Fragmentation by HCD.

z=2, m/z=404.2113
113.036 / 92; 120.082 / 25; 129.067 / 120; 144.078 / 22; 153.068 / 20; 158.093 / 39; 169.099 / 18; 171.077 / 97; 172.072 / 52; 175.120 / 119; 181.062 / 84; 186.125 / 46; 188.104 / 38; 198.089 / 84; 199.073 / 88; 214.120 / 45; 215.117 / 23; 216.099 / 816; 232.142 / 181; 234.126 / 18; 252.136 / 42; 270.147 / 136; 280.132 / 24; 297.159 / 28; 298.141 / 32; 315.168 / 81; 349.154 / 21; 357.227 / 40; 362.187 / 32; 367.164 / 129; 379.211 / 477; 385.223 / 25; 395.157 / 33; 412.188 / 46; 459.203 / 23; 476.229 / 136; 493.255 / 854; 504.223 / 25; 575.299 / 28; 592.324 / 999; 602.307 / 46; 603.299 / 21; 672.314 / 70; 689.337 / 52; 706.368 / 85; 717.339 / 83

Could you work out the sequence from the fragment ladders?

Precursor (2+) at m/z 404.2113: neutral mass 806.408 Da.

y ladder from the C-terminus, baseline water + proton = 19.018:
y1 175.120: +156.102 = R
y2 232.142: +57.022 = G
y3 379.211: +147.069 = F
y4 493.255: +114.044 = N
y5 592.324: +99.069 = V
y6 706.368: +114.044 = N
From the last y ion up to MH+: 101.05 = T

b series | from N-terminus | start H+ (1.007):
b2 216.099: +215.092 = tentatively N + T, or Q + S, order unknown
b3 315.168: +99.069 = V

The peptide matched here is TNVNFGR; its mass is calculated as 806.404 Da.

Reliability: high
Annotation:
120.082  imm. F
158.093  y1-NH3
175.120  y1
186.125  internal NV-CO
188.104  a2
198.089  b2-H2O
199.073  b2-NH3
214.120  internal NV
215.117  y2-NH3
216.099  b2
232.142  y2
297.159  b3-H2O
298.141  b3-NH3
315.168  b3
362.187  y3-NH3
379.211  y3
412.188  b4-NH3
476.229  y4-NH3
493.255  y4
575.299  y5-NH3
592.324  y5
689.337  y6-NH3
706.368  y6